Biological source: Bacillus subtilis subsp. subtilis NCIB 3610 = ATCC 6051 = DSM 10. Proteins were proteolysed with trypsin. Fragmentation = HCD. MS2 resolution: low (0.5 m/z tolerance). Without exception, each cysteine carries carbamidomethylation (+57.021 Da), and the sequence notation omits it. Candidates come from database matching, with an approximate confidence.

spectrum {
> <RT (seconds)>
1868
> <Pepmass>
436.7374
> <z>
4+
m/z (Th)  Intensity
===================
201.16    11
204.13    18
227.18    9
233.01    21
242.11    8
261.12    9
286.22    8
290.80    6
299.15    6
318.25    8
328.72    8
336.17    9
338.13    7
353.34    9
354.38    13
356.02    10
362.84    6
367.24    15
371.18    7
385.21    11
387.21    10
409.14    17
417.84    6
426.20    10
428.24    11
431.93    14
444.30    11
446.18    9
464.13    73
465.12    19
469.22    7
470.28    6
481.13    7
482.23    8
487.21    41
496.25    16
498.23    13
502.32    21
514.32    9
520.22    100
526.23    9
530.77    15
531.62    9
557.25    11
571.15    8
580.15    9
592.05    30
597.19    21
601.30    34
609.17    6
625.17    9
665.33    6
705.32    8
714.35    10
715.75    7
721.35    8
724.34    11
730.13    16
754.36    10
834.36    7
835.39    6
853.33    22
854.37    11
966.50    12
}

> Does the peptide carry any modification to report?
No, none.

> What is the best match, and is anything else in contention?
GEVERLPEELKPYGK [99%]

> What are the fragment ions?
204.13  y2 +GK
367.24  y3 +Y
464.13  y4 +P
592.05  y5 +K
705.32  y6 +L
353.34  y6^2+
834.36  y7 +E
417.84  y7^2+
482.23  y8^2+ +E
530.77  y9^2+ +P
354.38  y9^3+
665.33  y11^2+ +RL
730.13  y12^2+ +E
487.21  y12^3+
571.15  b5
446.18  y4-H2O
520.22  b9^2+ or y13^3+
465.12  y4 13C

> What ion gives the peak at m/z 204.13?
m/z: 204.13 | Ion: y2 | Description: the last 2 residues (GK), charge 1+